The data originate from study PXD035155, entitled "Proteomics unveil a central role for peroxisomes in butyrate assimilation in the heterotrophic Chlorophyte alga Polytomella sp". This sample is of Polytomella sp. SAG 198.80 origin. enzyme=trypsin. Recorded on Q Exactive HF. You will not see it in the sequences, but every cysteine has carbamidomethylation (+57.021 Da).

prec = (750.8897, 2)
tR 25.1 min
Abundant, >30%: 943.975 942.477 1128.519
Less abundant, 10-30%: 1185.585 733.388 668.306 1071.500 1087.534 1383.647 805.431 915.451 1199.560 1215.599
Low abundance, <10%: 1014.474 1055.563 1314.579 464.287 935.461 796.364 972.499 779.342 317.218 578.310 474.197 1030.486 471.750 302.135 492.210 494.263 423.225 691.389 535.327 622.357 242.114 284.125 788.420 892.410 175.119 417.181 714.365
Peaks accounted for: {"y1": 175.119, "y8++": 471.750, "y5": 578.310, "y6": 691.389, "y7-NH3": 788.420, "y7": 805.431, "y8": 942.477, "y9": 1055.563, "y10": 1215.599}
Peptide matches: {"TALCIHNIAFQGR": "99%"}
Calculated monoisotopic mass: 1499.7667 Da
Mass error: -1.2 ppm
Matched intensity: 19%
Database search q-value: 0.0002
Neutral mass: 1499.765 Da
Order taken from the database: T1-L3, A9-G12